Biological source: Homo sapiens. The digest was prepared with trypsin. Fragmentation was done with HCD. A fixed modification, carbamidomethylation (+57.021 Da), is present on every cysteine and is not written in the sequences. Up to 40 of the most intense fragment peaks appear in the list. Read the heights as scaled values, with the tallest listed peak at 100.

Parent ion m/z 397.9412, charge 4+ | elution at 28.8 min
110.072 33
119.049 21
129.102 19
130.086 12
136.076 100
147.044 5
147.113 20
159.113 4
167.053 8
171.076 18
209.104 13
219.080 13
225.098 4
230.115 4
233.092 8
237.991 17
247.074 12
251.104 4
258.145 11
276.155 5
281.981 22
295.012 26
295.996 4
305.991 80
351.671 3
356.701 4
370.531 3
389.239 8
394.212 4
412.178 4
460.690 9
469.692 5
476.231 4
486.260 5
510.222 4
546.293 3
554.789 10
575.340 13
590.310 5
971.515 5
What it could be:
* YN(deam)MAHSATHSVIEK [very strong, 99%]
Mods: deamidation on N2; Elemental formula: C68H105N19O23S; Share of listed intensity explained: 53%
Ions assigned:
| m/z | ion |
|---|---|
| 147.113 | y1 |
| 276.155 | y2 |
| 389.239 | y3 |
| 575.340 | y5 |
| 356.701 | y6(2+) |
| 971.515 | y9 |
| 486.260 | y9(2+) |
| 554.789 | y10(2+) |
| 590.310 | y11(2+) |
| 129.102 | y1-18 |
| 130.086 | y1-17 |
| 258.145 | y2-18 |
| 251.104 | a2 |
| 209.104 | int AH |
| 219.080 | int N(deam)M-28 |
| 225.098 | int HS |
| 247.074 | int N(deam)M |
| 110.072 | H immonium |
| 136.076 | Y immonium |